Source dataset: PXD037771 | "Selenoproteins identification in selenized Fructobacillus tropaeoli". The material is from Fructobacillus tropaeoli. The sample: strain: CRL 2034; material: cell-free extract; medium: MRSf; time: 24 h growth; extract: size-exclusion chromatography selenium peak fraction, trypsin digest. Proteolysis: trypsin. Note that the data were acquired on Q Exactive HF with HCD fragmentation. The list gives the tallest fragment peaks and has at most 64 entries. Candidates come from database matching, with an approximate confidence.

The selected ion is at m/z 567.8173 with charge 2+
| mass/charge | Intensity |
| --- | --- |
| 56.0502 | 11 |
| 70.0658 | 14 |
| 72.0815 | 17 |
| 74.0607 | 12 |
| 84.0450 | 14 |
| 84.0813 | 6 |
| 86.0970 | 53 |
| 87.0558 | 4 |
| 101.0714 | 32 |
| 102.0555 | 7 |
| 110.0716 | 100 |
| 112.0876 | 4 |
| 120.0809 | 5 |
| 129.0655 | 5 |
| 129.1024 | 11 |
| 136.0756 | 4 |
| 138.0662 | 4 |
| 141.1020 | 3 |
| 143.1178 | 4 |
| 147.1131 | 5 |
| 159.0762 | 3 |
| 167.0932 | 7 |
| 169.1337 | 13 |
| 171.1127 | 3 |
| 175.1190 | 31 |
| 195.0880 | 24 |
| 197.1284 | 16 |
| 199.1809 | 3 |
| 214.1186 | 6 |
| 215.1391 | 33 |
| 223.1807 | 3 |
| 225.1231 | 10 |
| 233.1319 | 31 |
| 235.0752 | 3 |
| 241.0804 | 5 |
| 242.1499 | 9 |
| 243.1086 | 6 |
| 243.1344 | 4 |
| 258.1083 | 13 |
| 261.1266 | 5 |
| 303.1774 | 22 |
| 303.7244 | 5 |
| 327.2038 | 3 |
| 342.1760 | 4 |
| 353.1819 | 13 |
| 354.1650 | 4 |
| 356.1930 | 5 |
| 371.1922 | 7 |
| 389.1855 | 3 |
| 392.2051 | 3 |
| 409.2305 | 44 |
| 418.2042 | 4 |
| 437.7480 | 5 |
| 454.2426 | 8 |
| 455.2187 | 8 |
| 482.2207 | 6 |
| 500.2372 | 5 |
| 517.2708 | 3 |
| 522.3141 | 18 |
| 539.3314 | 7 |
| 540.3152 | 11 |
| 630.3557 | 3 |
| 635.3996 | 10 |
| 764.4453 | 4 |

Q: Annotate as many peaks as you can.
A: 175.12 (y1 +R), 409.23 (y3 +PH), 522.31 (y4 +L), 635.40 (y5 +I), 764.45 (y6 +E), 243.13 (b2 +EI), 371.19 (b3 +Q), 500.24 (b4 +E), 392.21 (y3-NH3), 437.75 (y7-H2O^2+), 225.12 (b2-H2O), 353.18 (b3-H2O), 354.17 (b3-NH3), 482.22 (b4-H2O), 102.06 (a1), 215.14 (a2), 242.15 (internal IQ), 258.11 (internal QE), 70.07 (imm(P)), 84.05 (imm(E-H2O)), 86.10 (imm(L/I)), 101.07 (imm(Q)), 110.07 (imm(H)), 112.09 (imm(R-NH3))

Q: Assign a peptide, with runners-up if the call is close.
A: EIQEILPHR - 99%